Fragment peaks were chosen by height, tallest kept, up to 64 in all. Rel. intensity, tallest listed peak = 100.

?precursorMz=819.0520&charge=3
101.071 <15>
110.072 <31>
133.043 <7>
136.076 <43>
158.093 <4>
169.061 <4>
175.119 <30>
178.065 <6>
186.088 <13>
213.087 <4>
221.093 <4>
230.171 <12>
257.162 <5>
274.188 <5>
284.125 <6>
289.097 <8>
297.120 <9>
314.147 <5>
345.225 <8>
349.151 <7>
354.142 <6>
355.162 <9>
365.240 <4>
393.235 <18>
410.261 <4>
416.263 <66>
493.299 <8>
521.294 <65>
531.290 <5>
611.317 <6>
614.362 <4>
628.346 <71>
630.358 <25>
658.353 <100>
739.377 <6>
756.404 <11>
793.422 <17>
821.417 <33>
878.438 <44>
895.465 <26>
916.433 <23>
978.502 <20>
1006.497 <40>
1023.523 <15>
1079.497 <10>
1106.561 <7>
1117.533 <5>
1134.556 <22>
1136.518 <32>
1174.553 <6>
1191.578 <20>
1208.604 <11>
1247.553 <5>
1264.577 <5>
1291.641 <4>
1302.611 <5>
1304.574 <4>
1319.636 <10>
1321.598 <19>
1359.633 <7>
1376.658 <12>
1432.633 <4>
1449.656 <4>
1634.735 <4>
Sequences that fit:
1) (tmt)-YQHYGQQGQGYC(cam)QPDAAVR	99%
Formula: C103[13C]4H156N31[15N]O33S
Monoisotopic mass: 2454.1338 Da
Precursor mass error: +0.2 ppm
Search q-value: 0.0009
Observed mass: 2454.134 Da
Matched peaks: 658.353 -> b3+, 628.346 -> y6+, 416.263 -> y4+, 521.294 -> b2+, 878.438 -> b5+, 136.076 -> Imm-Y, 1006.497 -> b6+, 821.417 -> b4+, 1136.518 -> y10+, 110.072 -> Imm-H, 175.119 -> y1+, 630.358 -> a3+, 916.433 -> y8+, 1134.556 -> b7+, 1191.578 -> b8+, 978.502 -> a6+, 1321.598 -> y12+, 393.235 -> b1+, 793.422 -> a4+, 101.071 -> Imm-Q, 186.088 -> internal GQ, 1376.658 -> b10+, 230.171 -> cleaved tag, 756.404 -> y7+, 1079.497 -> y9+, 1319.636 -> b9+, 355.162 -> internal PDAA, 493.299 -> a2+, 289.097 -> internal C(cam)Q, 345.225 -> y3+, 133.043 -> Imm-C(cam), 349.151 -> internal YGQ, 1359.633 -> b10-NH3+, 1106.561 -> a7+, 284.125 -> internal PDA, 1174.553 -> b8-NH3+, 611.317 -> y6-NH3+, 739.377 -> y7-NH3+, 1264.577 -> y11+, 1302.611 -> b9-NH3+, 314.147 -> internal GQQ, 1117.533 -> b7-NH3+, 1247.553 -> y11-NH3+, 257.162 -> y2-NH3+, 274.188 -> y2+, 531.290 -> y5+, 365.240 -> a1+, 1449.656 -> y13+, 1291.641 -> a9+, 158.093 -> y1-NH3+, 1634.735 -> y15+, 221.093 -> internal YG, 213.087 -> internal PD, 1432.633 -> y13-NH3+, 1304.574 -> y12-NH3+

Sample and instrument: Source species: Homo sapiens. The sample: strain: iPSC line with NKX2-1 GFP and SFTPC tdTomato reporters; material: iPSC-derived alveolar epithelial type 2 cells; genotype: doxycycline-inducible KRAS G12D in AAVS1; extract: whole proteome; tmt mix: doxycycline vs vehicle. Proteolytic enzyme: trypsin. Source instrument: Q Exactive HF-X. Charge deconvolution was applied to those fragments whose charge was readable.